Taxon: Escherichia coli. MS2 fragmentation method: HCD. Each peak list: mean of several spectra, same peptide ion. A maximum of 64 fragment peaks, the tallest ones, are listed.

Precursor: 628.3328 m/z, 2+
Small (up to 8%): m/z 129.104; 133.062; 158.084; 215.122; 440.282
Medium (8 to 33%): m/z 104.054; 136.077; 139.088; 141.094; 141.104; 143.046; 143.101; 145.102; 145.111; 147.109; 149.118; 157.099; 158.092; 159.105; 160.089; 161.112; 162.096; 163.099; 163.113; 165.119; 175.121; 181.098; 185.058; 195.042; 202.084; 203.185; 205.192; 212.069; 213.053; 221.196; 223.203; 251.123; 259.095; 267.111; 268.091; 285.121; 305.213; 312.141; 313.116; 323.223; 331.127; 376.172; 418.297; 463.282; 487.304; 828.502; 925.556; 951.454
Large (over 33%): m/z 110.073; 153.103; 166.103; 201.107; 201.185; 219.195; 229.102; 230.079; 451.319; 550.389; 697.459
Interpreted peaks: {"175.121": "y1 +R", "487.304": "y5", "158.092": "y1-NH3", "215.122": "y2-NH3", "305.213": "intact tag"}
Sequences that fit:
* [+304.2054]-SFDDALAGR (fairly high, 90%)
Elemental formula: C47[13C]7H86N15[15N]O18 | Theoretical neutral mass: 1254.6511 Da | Intensity explained: 5% | Backbone bonds with an ion: 2 of 8 | Source protein: Peptidase B (pepB, P37095) | Protein's organism: Escherichia coli | Residues whose order the peaks leave open: S1-D4, A5-G8